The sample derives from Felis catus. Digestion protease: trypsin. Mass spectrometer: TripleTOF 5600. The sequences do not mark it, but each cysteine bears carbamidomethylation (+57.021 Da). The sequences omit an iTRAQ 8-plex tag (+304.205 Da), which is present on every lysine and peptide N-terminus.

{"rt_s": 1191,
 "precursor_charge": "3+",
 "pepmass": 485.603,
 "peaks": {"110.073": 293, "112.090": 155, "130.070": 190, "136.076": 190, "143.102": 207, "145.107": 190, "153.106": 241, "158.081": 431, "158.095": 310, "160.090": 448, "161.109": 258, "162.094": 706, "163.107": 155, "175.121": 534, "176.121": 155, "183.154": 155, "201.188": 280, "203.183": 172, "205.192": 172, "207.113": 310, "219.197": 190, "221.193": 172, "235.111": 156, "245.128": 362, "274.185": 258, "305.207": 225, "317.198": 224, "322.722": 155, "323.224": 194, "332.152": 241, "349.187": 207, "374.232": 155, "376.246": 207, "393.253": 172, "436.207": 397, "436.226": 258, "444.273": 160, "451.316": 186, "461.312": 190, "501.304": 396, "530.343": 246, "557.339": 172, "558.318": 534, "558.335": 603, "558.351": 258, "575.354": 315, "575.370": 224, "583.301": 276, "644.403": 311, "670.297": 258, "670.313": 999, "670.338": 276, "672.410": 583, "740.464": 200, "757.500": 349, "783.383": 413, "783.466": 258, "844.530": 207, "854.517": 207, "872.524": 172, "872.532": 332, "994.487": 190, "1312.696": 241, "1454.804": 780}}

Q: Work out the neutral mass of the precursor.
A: Applying (m/z − 1.00728) × 3 yields 1453.787 Da.

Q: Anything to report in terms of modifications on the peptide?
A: No modifications to list.

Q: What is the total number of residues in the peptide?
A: Number of residues: 11.

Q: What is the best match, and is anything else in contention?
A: {"RGGPISFSSSR": "99%"}

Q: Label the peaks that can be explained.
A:
ion	m/z
y1	175.121
y3	349.187
y4	436.207
y6	670.313
y10	994.487
b1	461.312
b3	575.354
b4	672.410
b5²⁺	393.253
b6	872.524
y1-NH3	158.095
y2-NH3	245.128
y3-NH3	332.152
b2-NH3	501.304
b3-H2O	557.339
b3-NH3	558.335
b6-H2O	854.517
a6	844.530
precursor	1454.804

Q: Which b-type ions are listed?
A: b1, b3, b4, b5 and b6.

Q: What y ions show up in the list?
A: y1, y3, y4, y6 and y10.

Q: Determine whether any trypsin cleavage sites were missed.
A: The chain stayed uncut after R1, which makes 1.

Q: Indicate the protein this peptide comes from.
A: Myosin heavy chain 10 (MYH10, A0ABI7YZ31), residues 1970 to 1980.